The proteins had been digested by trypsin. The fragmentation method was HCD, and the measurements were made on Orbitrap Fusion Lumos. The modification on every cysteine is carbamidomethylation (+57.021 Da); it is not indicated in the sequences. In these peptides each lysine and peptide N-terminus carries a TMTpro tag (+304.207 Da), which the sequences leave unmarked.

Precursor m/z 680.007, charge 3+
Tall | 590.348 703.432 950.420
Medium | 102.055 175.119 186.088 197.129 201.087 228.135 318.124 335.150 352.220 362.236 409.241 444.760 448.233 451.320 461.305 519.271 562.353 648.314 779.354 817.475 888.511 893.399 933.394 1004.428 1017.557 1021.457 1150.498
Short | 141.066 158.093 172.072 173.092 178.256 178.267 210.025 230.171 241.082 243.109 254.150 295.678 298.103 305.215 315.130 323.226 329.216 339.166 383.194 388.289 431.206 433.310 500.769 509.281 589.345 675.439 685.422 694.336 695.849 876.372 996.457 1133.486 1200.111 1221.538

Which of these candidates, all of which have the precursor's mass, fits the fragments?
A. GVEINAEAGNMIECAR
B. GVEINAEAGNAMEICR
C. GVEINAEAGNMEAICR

Select C (GVEINAEAGNMEAICR). How many b and y ions match? 15 for A, 16 for B and 18 for C.

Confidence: near certain
Annotated peaks:
* 102.055 = imm. E
* 158.093 = y1-NH3
* 172.072 = internal GN
* 173.092 = internal AE-CO
* 175.119 = y1
* 186.088 = internal NA
* 201.087 = internal AE
* 228.135 = internal IN
* 243.109 = internal AGN
* 305.215 = tag ion
* 315.130 = internal NAE
* 318.124 = y2-NH3
* 335.150 = y2
* 362.236 = b1
* 431.206 = y3-NH3
* 433.310 = a2
* 448.233 = y3
* 461.305 = b2
* 519.271 = y4
* 562.353 = a3
* 590.348 = b3
* 648.314 = y5
* 675.439 = a4
* 685.422 = b4-H2O
* 703.432 = b4
* 779.354 = y6
* 817.475 = b5
* 876.372 = y7-NH3
* 888.511 = b6
* 893.399 = y7
* 933.394 = y8-NH3
* 950.420 = y8
* 1004.428 = y9-NH3
* 1017.557 = b7
* 1021.457 = y9
* 1150.498 = y10
* 1221.538 = y11